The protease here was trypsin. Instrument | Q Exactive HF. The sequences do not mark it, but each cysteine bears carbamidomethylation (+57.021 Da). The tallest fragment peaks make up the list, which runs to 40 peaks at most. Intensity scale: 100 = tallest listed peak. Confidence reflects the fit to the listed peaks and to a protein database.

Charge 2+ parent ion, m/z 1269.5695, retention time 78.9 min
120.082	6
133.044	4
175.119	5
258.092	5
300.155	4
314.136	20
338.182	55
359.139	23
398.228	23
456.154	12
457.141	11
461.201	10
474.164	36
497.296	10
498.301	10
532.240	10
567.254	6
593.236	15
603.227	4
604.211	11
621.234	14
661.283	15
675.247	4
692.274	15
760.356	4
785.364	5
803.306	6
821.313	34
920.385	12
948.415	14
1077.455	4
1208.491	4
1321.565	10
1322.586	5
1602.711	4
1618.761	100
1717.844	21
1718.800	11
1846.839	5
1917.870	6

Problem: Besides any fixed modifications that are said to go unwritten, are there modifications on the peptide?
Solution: No, none.

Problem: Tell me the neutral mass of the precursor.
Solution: Subtract 1.00728 from the m/z and multiply the result by 2: 2537.124 Da.

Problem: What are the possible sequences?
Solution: CPTDFAEVPSILMEYFANDYR
Est. probability: 99%
Competing matches: nothing close

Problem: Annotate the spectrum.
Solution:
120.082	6 [immonium F]
133.044	4 [a1]
175.119	5 [y1]
258.092	5 [b2]
300.155	4 [internal AEV]
314.136	20 [internal PTD]
338.182	55 [y2]
359.139	23 [b3]
398.228	23 [?]
456.154	12 [b4-H2O]
457.141	11 [?]
461.201	10 [internal PTDF]
474.164	36 [b4]
497.296	10 [?]
498.301	10 [?]
532.240	10 [internal PTDFA]
567.254	6 [y4]
593.236	15 [a5]
603.227	4 [b5-H2O]
604.211	11 [?]
621.234	14 [b5]
661.283	15 [internal PTDFAE]
675.247	4 [?]
692.274	15 [b6]
760.356	4 [?]
785.364	5 [y6]
803.306	6 [b7-H2O]
821.313	34 [b7]
920.385	12 [b8]
948.415	14 [y7]
1077.455	4 [y8]
1208.491	4 [y9]
1321.565	10 [y10]
1322.586	5 [?]
1602.711	4 [?]
1618.761	100 [y13]
1717.844	21 [y14]
1718.800	11 [?]
1846.839	5 [y15]
1917.870	6 [y16]